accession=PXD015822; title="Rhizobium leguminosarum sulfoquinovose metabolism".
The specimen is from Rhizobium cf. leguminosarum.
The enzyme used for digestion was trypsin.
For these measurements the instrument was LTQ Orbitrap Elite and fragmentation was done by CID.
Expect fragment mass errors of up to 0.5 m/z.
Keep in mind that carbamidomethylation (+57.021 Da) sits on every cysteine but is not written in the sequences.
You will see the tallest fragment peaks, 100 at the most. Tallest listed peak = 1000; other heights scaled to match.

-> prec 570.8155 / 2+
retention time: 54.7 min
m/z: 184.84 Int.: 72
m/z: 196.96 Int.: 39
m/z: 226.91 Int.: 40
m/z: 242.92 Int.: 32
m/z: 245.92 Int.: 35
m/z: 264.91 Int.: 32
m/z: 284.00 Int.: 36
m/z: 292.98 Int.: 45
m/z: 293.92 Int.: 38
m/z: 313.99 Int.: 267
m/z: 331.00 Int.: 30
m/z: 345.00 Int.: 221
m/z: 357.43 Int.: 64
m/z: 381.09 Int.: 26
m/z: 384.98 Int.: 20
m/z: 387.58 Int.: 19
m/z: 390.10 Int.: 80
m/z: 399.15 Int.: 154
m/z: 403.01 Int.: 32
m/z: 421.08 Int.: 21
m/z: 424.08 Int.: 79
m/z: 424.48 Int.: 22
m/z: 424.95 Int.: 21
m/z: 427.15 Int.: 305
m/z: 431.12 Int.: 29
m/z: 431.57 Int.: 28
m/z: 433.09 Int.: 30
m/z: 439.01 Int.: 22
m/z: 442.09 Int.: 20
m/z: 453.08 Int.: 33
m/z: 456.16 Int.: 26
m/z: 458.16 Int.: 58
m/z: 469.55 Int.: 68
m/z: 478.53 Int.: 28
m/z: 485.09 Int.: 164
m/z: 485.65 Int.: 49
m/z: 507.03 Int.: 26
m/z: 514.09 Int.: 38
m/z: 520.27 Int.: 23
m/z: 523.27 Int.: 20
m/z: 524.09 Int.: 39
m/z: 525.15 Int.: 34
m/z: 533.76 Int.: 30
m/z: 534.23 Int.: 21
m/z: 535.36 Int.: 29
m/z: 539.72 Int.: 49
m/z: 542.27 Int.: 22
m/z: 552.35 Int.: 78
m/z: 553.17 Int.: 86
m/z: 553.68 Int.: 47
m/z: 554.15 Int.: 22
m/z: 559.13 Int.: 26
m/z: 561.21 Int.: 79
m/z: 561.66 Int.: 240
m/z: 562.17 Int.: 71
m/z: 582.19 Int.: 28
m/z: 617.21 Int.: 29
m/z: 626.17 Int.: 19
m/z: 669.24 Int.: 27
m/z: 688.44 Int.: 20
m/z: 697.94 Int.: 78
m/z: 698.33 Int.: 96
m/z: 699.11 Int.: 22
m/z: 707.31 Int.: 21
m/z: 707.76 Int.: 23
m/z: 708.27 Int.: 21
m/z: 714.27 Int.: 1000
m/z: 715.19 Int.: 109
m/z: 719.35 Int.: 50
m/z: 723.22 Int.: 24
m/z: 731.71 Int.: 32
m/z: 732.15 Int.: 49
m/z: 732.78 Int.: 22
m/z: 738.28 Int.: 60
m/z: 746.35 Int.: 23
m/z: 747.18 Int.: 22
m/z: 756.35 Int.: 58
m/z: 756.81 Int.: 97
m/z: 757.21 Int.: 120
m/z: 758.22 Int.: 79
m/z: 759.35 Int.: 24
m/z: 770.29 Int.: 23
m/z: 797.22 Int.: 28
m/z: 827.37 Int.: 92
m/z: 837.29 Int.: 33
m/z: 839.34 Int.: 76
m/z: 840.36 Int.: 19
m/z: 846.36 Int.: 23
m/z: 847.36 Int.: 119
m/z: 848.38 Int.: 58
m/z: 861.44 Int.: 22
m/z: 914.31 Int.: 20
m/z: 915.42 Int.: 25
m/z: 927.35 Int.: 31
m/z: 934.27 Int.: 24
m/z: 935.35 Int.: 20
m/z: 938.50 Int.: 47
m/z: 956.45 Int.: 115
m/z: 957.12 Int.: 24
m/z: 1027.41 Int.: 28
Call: LAEIPALEER [0.99]
Modifications: none
Precursor mass error: -1.9 ppm
Bond coverage: 7 of 9
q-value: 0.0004
Observed mass: 1139.616 Da
Identified fragments: 714.27 -> y6 | 427.15 -> b4 | 313.99 -> b3 | 561.66 -> precursor-H2O++ | 399.15 -> a4 | 956.45 -> y8 | 715.19 -> y6 isotope | 827.37 -> y7 | 837.29 -> b8 | 433.09 -> y3 | 617.21 -> y5 | 1027.41 -> y9 | 708.27 -> b7